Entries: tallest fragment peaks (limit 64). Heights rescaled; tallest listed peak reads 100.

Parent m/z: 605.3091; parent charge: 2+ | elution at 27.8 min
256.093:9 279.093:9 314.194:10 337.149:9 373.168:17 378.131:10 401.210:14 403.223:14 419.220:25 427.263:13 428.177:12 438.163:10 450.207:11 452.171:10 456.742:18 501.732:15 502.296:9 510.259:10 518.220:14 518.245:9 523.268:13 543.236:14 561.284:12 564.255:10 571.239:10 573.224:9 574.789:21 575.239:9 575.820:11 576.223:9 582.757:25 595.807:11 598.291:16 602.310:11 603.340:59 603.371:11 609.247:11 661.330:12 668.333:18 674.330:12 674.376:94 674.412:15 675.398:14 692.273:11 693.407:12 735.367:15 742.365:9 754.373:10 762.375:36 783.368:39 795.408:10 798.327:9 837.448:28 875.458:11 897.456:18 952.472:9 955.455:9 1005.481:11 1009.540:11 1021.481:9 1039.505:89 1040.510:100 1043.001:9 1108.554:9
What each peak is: 373.17 b4+; 403.22 y3+; 419.22 y7++; 502.30 y4+; 518.22 b5-H2O+; 561.28 y10-NH3++; 603.34 y5+; 674.38 y6+; 837.45 y7+; 952.47 y8+; 1021.48 y9-H2O+; 1039.51 y9+; 1040.51 y9+ 13C
Candidate sequences: {"AVSDYATVDLR": "99%"}
Calculated mass: 1208.6037 Da
Precursor error: -0.1 ppm
Cleavages seen: 7 of 10
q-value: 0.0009
Species: Caulobacter vibrioides
Cleavage: one end was not made by the enzyme
Order not shown by the fragments: A1-V2, D9-R11

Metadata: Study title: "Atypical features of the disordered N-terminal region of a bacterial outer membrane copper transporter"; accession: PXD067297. The biological source of the sample is Caulobacter vibrioides NA1000. The sample: strain: NA1000; medium: PYE. Digestion was done with trypsin. Data acquired on timsTOF Pro.